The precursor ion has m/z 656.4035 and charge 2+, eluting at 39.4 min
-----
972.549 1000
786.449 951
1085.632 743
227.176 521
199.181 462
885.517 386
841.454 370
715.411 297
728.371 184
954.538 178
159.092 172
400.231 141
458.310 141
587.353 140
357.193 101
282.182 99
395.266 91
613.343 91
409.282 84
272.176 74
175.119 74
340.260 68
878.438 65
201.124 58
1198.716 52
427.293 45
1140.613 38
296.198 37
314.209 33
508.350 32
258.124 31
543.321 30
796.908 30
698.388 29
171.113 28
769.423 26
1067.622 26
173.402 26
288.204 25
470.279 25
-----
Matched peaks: y1 at 175.12; y2 at 288.20; y4 at 458.31; y5 at 587.35; y6 at 715.41; y7 at 786.45; y8 at 885.52; y9 at 972.55; y10 at 1085.63; y10++ at 543.32; y11 at 1198.72; b2 at 227.18; b3 at 340.26; b4 at 427.29; y6-NH3 at 698.39; y7-NH3 at 769.42; y9-H2O at 954.54; y10-H2O at 1067.62; b4-H2O at 409.28; b5-H2O at 508.35; a2 at 199.18; int(LS) at 201.12; int(LLS-H2O) at 296.20; int(LLS) at 314.21
Possible sequences: {"LLLSVAQEGLIR": "99%"}
Modifications: none | Precursor error: +0.2 ppm | Intensity explained: 78% | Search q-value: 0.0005 | From protein: Acyl-CoA thioesterase 2 (tesB, A0A0D8FYP1) | Taxon: Ferrimicrobium acidiphilum
Looks chimeric with: VAWILDNVPGAR, 2+, precursor 655.86. Ions: b2 at 171.11; b3 at 357.19; y4 at 400.23; b4 at 470.28; y6 at 613.34; y7 at 728.37; y8 at 841.45; y10 at 1140.61

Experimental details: Organism: Ferrimicrobium acidiphilum DSM 19497. Recorded for this sample: run type: fraction series; strain: DSM 19497; material: cells; fraction: basic reverse phase fraction 03. Protease: trypsin. Measured on Orbitrap Fusion (HCD).